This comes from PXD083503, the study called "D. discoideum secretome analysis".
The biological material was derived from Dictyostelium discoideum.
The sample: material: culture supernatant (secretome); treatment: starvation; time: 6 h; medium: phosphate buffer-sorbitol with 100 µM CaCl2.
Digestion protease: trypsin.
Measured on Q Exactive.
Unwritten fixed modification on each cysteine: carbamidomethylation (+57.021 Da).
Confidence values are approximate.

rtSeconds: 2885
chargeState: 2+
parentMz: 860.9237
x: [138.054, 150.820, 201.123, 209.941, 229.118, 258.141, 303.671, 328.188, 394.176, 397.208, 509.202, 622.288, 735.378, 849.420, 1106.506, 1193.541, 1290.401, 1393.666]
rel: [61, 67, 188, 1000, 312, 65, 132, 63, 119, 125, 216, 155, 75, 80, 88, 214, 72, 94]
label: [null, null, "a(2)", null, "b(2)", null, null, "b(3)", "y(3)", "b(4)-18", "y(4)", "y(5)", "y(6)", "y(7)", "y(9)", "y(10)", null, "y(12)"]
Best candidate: DLVSLSEQNLIDCSK
Assignment confidence: 99%
Also possible: n/a
Modifications: only the fixed ones; Elemental formula: C71H121N19O28S; Mass error: -1.2 ppm; Share of listed intensity explained: 55%; Cleavages seen: 9 of 14; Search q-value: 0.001; Source protein: Cysteine proteinase 4 (cprD, P54639); Position in protein: 157-171; Measured neutral mass: 1719.833 Da